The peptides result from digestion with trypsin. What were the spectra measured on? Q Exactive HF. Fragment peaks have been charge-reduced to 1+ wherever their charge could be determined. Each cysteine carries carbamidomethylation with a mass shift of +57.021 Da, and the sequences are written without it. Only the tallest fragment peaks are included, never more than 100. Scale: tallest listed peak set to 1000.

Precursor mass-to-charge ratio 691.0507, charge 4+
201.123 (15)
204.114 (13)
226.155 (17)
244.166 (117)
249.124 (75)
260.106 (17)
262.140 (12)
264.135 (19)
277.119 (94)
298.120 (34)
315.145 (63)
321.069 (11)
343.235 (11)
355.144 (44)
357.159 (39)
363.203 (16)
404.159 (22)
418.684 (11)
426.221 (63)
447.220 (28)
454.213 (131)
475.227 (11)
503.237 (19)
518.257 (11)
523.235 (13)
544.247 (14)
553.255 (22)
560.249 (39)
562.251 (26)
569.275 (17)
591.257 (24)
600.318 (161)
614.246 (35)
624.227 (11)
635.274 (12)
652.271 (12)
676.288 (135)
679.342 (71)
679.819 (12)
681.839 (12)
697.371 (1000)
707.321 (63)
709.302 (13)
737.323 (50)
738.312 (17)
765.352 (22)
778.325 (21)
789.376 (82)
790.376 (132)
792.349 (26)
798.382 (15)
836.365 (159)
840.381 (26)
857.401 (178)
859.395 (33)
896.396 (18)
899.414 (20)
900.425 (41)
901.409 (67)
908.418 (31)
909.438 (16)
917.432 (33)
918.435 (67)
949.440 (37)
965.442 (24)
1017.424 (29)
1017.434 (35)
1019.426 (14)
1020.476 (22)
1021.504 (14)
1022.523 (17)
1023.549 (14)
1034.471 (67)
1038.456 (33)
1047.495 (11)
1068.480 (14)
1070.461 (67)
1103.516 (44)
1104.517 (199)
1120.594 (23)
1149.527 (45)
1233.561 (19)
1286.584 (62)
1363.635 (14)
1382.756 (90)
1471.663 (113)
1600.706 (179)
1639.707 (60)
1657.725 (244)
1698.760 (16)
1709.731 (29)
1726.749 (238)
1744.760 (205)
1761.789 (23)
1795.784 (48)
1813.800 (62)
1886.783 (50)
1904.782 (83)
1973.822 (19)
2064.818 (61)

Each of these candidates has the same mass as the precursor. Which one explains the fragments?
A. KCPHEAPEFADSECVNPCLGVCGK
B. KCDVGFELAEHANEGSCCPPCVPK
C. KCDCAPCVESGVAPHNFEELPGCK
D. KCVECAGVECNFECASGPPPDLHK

The answer is B. Compare the matched b and y ions: 2 for A, 23 for B, 1 for C and 0 for D.

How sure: 99%
Peak annotations: y2-H2O 226.155 | y2 244.166 | int FE-CO 249.124 | int CV 260.106 | int FE 277.119 | int CC 321.069 | y3 343.235 | int CPP 355.144 | int PCV 357.159 | b3 404.159 | b7^2 418.684 | int PPCV 454.213 | b8^2 475.227 | b5 560.249 | y5 600.318 | b11-NH3^2 635.274 | y6 697.371 | b6 707.321 | y13^2 738.312 | b14-NH3^2 792.349 | b7 836.365 | y7-NH3 840.381 | y7 857.401 | b8 949.440 | y8 1017.434 | y18-NH3^2 1019.426 | b9 1020.476 | b10 1149.527 | b11 1286.584 | b13 1471.663 | b14 1600.706 | b15-H2O 1639.707 | b15 1657.725 | b16-H2O 1726.749 | b16 1744.760 | b17-H2O 1886.783 | b17 1904.782 | b18 2064.818